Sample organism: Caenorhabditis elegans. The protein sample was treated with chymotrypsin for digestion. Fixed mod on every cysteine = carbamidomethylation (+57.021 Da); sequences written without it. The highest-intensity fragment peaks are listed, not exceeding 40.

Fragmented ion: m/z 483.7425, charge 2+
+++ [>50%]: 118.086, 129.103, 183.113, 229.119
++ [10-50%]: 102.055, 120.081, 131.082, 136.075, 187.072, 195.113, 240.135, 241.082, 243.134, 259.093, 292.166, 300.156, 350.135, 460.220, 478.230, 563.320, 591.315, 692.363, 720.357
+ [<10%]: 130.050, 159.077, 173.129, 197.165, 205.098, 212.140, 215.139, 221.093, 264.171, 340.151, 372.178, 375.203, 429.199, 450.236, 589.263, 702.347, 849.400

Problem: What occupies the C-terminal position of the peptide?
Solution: Valine, i.e. V.

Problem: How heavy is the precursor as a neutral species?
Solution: 965.470 Da, from (m/z − 1.00728) × 2.

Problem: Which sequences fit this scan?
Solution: KYGEIEEV (high)

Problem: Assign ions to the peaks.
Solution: 102.055: Imm-E, 118.086: y1, 136.075: Imm-Y, 229.119: y2-H2O, 264.171: a2, 292.166: b2, 300.156: int(GEI), 350.135: int(YGE), 372.178: int(EIE), 429.199: int(GEIE), 450.236: a4, 460.220: b4-H2O, 478.230: b4, 563.320: a5, 591.315: b5, 692.363: a6, 702.347: b6-H2O, 720.357: b6, 849.400: b7

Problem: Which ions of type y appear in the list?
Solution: y1.

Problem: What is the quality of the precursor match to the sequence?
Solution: The theoretical value, m/z 483.7426, yields a relative error of -0.1 ppm.